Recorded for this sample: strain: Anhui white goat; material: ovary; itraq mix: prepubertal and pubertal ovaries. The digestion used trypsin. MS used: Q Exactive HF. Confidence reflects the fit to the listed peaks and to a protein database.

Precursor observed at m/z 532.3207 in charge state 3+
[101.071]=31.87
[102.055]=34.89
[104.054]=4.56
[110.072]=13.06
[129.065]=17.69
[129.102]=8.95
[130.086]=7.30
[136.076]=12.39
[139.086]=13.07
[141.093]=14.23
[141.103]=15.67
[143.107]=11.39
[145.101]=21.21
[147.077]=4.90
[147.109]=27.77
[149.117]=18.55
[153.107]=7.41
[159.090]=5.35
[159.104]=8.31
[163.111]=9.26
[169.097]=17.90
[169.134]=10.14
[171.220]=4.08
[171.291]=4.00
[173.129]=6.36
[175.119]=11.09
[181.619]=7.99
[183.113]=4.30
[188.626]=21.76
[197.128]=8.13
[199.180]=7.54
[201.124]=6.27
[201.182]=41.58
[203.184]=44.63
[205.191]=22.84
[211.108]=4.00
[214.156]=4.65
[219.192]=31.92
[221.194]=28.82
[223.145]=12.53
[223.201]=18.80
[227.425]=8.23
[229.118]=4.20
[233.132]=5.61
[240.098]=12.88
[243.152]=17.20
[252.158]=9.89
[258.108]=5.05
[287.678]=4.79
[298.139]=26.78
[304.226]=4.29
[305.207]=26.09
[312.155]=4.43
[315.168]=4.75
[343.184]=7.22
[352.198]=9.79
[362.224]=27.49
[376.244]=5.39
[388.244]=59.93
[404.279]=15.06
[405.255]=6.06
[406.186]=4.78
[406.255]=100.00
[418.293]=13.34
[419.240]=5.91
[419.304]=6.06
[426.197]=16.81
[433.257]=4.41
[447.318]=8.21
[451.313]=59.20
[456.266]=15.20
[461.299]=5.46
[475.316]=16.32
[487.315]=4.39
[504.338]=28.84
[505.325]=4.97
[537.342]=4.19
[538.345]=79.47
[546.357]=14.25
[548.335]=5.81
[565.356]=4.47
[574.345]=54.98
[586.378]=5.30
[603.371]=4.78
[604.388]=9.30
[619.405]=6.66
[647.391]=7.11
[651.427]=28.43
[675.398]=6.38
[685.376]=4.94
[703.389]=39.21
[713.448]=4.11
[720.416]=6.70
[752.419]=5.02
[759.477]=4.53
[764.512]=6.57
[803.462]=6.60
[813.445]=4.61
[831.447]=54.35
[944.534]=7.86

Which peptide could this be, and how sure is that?
* (itraq8)-TPAEQLLSK(itraq8) (confident)

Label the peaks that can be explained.
ion	m/z
b1	406.255
y2	538.345
y1	451.313
b3	574.345
b5	831.447
b4	703.389
E immonium	102.055
Q immonium	101.071
y3	651.427
int(PAE)	298.139
int(PAEQ)	426.197
a2	475.316
a3	546.357
b6	944.534
y4	764.512
b4-H2O	685.376
b5-H2O	813.445

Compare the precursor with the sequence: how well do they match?
Error in ppm: -9.3 (calculated m/z 532.3257).

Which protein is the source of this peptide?
Pre-mRNA-processing factor 40 homolog A (PRPF40A, A0A452E918), residues 169 to 177 (shared; other genes: 1).